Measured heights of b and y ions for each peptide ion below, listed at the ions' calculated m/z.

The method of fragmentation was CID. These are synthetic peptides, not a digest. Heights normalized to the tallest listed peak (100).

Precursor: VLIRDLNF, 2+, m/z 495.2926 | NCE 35
166.086;25(y1) 213.160;35(b2) 280.129;32(y2) 326.244;5(b3) 332.674;1(y5++) 389.216;2(y6++) 393.213;4(y3) 412.753;65(b7++) 445.758;16(y7++) 482.345;12(b4)
508.240;3(y4) 597.372;6(b5) 664.341;21(y5) 710.456;55(b6) 777.425;100(y6) 824.499;72(b7) 890.509;6(y7)

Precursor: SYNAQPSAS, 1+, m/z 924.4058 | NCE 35
361.172;55(y4) 365.146;10(b3) 436.183;35(b4) 489.230;8(y5) 560.267;3(y6) 564.241;100(b5) 661.294;5(b6) 674.310;6(y7) 748.326;10(b7) 819.363;83(b8)

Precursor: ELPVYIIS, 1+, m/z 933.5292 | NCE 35
495.281;3(y4) 602.318;16(b5) 691.403;28(y6) 715.403;75(b6) 828.487;100(b7)

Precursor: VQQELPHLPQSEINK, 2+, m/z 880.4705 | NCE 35
356.193;2(b3) 374.240;2(y3) 408.217;2(y7++) 485.235;5(b4) 581.814;4(y10++) 590.314;3(y5) 598.320;9(b5) 638.356;1(y11++) 693.854;3(b12++) 702.878;2(y12++)
718.373;2(y6) 750.396;1(b13++) 766.907;5(y13++) 807.418;4(b14++) 815.426;59(y7) 832.431;8(b7) 928.510;14(y8) 945.515;41(b8) 1065.569;5(y9) 1162.621;100(y10)
1170.627;4(b10) 1257.659;2(b11) 1275.706;13(y11) 1386.701;8(b12) 1404.748;5(y12) 1499.785;8(b13) 1532.807;3(y13) 1613.828;2(b14)

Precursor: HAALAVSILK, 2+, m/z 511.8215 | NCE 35
209.103;43(b2) 260.197;8(y2) 280.140;9(b3) 325.685;1(b7++) 373.281;9(y3) 382.227;1(b8++) 393.224;11(b4) 438.769;1(b9++) 460.313;7(y4) 464.262;5(b5)
559.381;7(y5) 563.330;7(b6) 630.419;19(y6) 650.362;8(b7) 743.503;30(y7) 763.446;11(b8) 814.540;100(y8) 876.530;14(b9) 885.577;37(y9)

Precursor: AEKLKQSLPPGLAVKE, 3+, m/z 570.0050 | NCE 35
201.087;7(b2) 276.155;5(y2) 285.684;1(b5++) 329.182;2(b3) 349.713;3(b6++) 357.213;11(y7++) 375.224;3(y3) 393.229;2(b7++) 405.740;100(y8++) 442.266;9(b4)
446.261;5(y4) 449.771;27(b8++) 462.282;2(y9++) 498.298;15(b9++) 505.798;6(y10++) 546.824;13(b10++) 559.345;21(y5) 575.335;1(b11++) 616.366;28(y6) 631.877;8(b12++)
633.874;8(y12++) 667.396;15(b13++) 690.417;9(y13++) 698.420;26(b6) 713.419;39(y7) 716.930;14(b14++) 754.464;9(y14++) 780.977;30(b15++) 785.452;3(b7) 810.472;64(y8)
818.985;1(y15++) 898.536;45(b8) 923.556;1(y9) 1010.588;2(y10)

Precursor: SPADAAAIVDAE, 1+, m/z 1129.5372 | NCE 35
334.124;1(y3) 371.156;2(b4) 442.193;6(b5) 513.230;14(b6) 584.267;31(b7) 617.314;7(y6) 688.351;4(y7) 697.352;98(b8) 759.388;2(y8) 796.420;100(b9)
874.415;2(y9) 911.447;82(b10) 945.452;2(y10) 982.484;97(b11) 1042.505;1(y11)

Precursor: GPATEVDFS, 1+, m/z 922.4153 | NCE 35
327.166;1(b4) 456.209;7(b5) 555.277;16(b6) 670.304;34(b7) 697.304;5(y6) 817.373;100(b8)

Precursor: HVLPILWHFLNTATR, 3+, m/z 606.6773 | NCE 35
237.135;14(b2) 276.167;1(y2) 337.223;3(b6++) 347.204;1(y3) 350.219;5(b3) 411.727;1(y7++) 447.271;4(b4) 448.251;2(y4) 480.257;18(y8++) 498.793;21(b8++)
560.355;6(b5) 562.294;12(y5) 572.327;14(b9++) 573.296;10(y9++) 628.869;6(b10++) 629.838;7(y10++) 673.440;9(b6) 675.378;19(y6) 685.890;2(b11++) 686.380;3(y11++)
734.907;38(y12++) 736.414;3(b12++) 791.449;100(y13++) 822.447;34(y7) 840.983;27(y14++) 859.519;17(b7) 959.506;12(y8) 1145.585;5(y9) 1258.669;1(y10)

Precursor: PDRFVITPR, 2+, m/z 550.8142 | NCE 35
175.119;5(y1) 272.172;4(y2) 369.188;5(b3) 373.219;4(y3) 444.774;100(y7++) 486.303;6(y4) 502.288;5(y8++) 516.257;4(b4) 585.372;5(y5) 615.325;3(b5)
728.409;4(b6) 732.440;14(y6) 829.457;8(b7) 926.509;3(b8)

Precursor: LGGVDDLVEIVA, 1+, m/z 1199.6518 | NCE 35
557.257;3(b6) 670.341;5(b7) 769.409;11(b8) 898.452;25(b9) 1011.536;95(b10) 1110.604;100(b11)